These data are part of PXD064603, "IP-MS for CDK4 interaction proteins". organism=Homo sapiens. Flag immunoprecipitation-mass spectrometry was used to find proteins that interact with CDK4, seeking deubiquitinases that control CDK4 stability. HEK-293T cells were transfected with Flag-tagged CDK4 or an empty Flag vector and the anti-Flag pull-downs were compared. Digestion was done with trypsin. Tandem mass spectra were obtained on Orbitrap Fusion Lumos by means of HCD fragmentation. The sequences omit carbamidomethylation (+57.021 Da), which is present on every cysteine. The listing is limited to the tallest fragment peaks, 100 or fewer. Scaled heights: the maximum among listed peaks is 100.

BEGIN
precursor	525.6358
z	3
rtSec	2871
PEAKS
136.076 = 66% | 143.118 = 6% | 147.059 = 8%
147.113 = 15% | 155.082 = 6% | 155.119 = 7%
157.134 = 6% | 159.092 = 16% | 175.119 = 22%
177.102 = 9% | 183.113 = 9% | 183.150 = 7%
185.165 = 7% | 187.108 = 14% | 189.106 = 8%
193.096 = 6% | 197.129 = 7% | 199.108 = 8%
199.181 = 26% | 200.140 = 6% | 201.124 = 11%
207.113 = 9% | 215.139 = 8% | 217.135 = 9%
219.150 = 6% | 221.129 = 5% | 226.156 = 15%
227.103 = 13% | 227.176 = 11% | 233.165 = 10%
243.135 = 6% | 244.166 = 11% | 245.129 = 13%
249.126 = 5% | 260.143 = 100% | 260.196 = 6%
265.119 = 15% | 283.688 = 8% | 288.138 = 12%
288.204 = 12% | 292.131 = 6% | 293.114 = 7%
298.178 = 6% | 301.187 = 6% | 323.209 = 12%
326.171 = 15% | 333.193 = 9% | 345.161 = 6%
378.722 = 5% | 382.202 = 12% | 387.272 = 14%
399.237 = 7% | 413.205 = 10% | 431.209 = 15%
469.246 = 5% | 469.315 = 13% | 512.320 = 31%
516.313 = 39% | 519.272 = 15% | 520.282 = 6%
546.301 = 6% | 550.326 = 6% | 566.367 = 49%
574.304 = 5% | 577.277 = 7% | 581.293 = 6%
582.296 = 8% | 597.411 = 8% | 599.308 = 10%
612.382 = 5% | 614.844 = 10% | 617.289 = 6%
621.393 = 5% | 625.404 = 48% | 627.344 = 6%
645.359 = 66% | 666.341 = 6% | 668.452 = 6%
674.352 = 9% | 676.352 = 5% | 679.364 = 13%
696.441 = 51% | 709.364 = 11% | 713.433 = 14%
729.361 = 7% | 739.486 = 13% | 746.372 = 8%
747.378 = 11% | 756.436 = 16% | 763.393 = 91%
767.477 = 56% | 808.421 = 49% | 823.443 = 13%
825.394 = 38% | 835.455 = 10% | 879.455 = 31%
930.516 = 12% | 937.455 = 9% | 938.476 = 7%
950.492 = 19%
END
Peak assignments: 175.119 -> y1 +R; 288.204 -> y2 +I; 387.272 -> y3 +V; 516.313 -> y4 +E; 645.359 -> y5 +E; 808.421 -> y6 +Y; 879.455 -> y7 +A; 950.492 -> y8 +A; 399.237 -> b3 +RLE; 512.320 -> b4 +L; 625.404 -> b5 +L; 696.441 -> b6 +A; 767.477 -> b7 +A; 627.344 -> y5-H2O; 597.411 -> a5; 739.486 -> a7; 136.076 -> immonium Y
Best match: RLELLAAYEEVIR
Posterior probability: 99%
Modifications: none
Elemental formula: C71H119N19O21
Calculated mass: 1573.8828 Da
Precursor error: +1.8 ppm
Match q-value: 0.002
Peptide ends: one end was not made by the enzyme